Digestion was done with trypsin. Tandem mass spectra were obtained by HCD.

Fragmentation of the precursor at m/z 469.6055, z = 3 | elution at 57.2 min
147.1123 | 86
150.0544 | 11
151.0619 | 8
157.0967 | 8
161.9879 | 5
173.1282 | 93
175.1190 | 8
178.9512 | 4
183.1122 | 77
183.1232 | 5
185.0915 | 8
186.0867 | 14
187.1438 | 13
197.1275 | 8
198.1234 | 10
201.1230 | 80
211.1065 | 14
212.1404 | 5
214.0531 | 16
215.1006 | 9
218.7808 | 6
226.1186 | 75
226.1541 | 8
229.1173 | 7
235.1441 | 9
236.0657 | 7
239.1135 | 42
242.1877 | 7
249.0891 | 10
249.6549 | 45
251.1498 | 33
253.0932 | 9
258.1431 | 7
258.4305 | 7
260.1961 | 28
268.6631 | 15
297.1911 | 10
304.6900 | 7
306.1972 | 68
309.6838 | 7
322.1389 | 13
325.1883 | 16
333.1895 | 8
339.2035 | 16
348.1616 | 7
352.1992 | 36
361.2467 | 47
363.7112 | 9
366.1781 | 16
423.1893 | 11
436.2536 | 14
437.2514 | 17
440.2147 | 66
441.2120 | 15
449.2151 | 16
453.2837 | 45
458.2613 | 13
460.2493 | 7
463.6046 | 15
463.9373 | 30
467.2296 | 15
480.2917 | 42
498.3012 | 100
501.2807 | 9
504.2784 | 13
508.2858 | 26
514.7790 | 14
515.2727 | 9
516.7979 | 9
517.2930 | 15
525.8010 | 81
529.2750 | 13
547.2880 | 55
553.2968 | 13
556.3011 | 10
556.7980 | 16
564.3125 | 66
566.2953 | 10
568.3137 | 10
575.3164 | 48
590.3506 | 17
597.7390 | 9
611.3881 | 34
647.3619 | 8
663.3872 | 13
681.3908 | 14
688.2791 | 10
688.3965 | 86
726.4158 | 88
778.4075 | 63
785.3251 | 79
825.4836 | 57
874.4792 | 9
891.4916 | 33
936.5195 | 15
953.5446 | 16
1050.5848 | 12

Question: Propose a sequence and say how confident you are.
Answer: EVKPQVDIHTLK
Certainty: 99%
Alternatives: none

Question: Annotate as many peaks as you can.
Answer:
147.1123,y(1)
260.1961,y(2)
361.2467,y(3)
498.3012,y(4)
249.6549,y(4)^2
611.3881,y(5)
306.1972,y(5)^2
726.4158,y(6)
363.7112,y(6)^2
825.4836,y(7)
953.5446,y(8)
1050.5848,y(9)
525.8010,y(9)^2
229.1173,b(2)
681.3908,b(6)
242.1877,y(2)-H2O
480.2917,y(4)-H2O
297.1911,y(5)-H2O^2
936.5195,y(8)-NH3
516.7979,y(9)-H2O^2
517.2930,y(9)-NH3^2
211.1065,b(2)-H2O
339.2035,b(3)-H2O
436.2536,b(4)-H2O
564.3125,b(5)-H2O
663.3872,b(6)-H2O
778.4075,b(7)-H2O
891.4916,b(8)-H2O
514.7790,b(9)-H2O^2
515.2727,b(9)-NH3^2
201.1230,a(2)
463.6046,p-H2O^3
463.9373,p-NH3^3
198.1234,int(PQ-CO)
215.1006,int(VD)
226.1186,int(PQ)
226.1541,int(KP)
239.1135,int(HT)
251.1498,int(IH)
325.1883,int(PQV)
352.1992,int(IHT)
366.1781,int(DIH)
440.2147,int(PQVD)
453.2837,int(VKPQ)
553.2968,int(PQVDI)

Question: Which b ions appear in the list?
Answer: b2 and b6.

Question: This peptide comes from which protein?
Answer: Adenosylhomocysteinase (ahcY, Q6MNC0, Bdellovibrio bacteriovorus), residues 347 to 358.

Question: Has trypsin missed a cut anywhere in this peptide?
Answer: Zero.

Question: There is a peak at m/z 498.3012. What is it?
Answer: Ion y(4) is the peak at m/z 498.3012: the last 4 residues (HTLK), charge 1+.